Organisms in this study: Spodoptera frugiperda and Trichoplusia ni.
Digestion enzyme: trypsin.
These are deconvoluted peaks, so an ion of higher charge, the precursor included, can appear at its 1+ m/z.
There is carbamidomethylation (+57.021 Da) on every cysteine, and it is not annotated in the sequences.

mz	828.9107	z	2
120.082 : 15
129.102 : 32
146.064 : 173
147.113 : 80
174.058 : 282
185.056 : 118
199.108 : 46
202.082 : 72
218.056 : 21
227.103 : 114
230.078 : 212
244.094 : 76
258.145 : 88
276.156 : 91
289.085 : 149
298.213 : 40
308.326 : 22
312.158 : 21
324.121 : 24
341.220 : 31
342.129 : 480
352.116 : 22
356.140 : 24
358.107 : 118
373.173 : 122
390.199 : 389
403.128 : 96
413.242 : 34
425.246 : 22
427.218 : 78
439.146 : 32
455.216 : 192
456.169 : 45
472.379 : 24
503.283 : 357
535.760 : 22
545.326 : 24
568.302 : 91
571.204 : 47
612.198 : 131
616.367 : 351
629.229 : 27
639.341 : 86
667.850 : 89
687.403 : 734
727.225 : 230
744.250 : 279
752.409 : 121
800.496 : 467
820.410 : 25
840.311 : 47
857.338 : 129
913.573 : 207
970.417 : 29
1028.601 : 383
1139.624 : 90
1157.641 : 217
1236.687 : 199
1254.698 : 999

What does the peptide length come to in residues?
Residue count: 14.

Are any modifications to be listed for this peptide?
Yes, record acetylation on the N-terminus.

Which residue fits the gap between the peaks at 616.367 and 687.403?
Taking the difference yields 71.036, in agreement with alanine (A), residue mass 71.037.

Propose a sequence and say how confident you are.
[Acetyl]-MDNPEDLIALLNEK
Chance of being right: 99%
Competing matches: nothing close

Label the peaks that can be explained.
147.113 y1; 276.156 y2; 390.199 y3; 503.283 y4; 616.367 y5; 687.403 y6; 800.496 y7; 913.573 y8; 1028.601 y9; 1157.641 y10; 1254.698 y11; 174.058 b1; 289.085 b2; 403.128 b3; 629.229 b5; 744.250 b6; 857.338 b7; 970.417 b8; 129.102 y1-H2O; 258.145 y2-H2O; 373.173 y3-NH3; 1139.624 y10-H2O; 1236.687 y11-H2O; 612.198 b5-NH3; 727.225 b6-NH3; 840.311 b7-NH3; 146.064 a1; 199.108 int(PE-CO); 202.082 int(DN-CO); 227.103 int(PE); 230.078 int(DN); 244.094 int(NE); 298.213 int(LIA); 324.121 int(PED-H2O); 341.220 int(LLN); 342.129 int(PED); 413.242 int(DLIA); 455.216 int(PEDL); 456.169 int(DNPE); 568.302 int(PEDLI)

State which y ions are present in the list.
y1, y2, y3, y4, y5, y6, y7, y8, y9, y10 and y11.

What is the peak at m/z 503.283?
mz=503.283; ion=y4; description=the last 4 residues (LNEK), charge 1+